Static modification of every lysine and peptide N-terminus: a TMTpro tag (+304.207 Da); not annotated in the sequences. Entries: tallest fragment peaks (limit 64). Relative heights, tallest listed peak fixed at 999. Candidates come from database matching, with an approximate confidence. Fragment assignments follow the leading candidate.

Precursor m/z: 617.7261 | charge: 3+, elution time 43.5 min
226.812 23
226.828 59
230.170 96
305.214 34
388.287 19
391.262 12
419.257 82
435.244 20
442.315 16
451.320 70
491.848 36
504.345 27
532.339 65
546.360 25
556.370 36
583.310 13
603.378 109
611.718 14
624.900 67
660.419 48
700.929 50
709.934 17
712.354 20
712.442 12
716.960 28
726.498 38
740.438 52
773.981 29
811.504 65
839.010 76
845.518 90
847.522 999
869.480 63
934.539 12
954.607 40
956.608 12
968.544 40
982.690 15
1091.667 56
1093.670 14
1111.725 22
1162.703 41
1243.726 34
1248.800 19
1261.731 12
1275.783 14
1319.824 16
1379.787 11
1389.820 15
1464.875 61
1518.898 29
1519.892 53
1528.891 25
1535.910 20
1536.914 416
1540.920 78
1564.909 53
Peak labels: 451.320 -> y1 +K | 442.315 -> y2^2 +K | 982.690 -> y3 +V | 491.848 -> y3^2 | 1111.725 -> y4 +Q(deam) | 556.370 -> y4^2 | 1248.800 -> y5 +H | 624.900 -> y5^2 | 1319.824 -> y6 +A | 660.419 -> y6^2 | 716.960 -> y7^2 +I | 419.257 -> b1 +N | 532.339 -> b2 +I | 603.378 -> b3 +A | 740.438 -> b4 +H | 869.480 -> b5 +Q(deam) | 435.244 -> b5^2 | 968.544 -> b6 +V | 700.929 -> b7^2 +K | 391.262 -> a1 | 504.345 -> a2 | 712.442 -> a4 | 611.718 -> precursor-H2O^3 | 305.214 -> whole tag
Hits:
  NIAHQ(deam)VKK	99%
Modified residues: deamidation on Q5; Calculated monoisotopic mass: 1850.1560 Da; Share of listed intensity explained: 27%; Bonds covered: 7 of 7; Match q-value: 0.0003; Precursor neutral mass: 1850.156 Da; Residues whose order the peaks leave open: none

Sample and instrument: Proteolysis was carried out with trypsin. For these measurements the instrument was Orbitrap Fusion Lumos.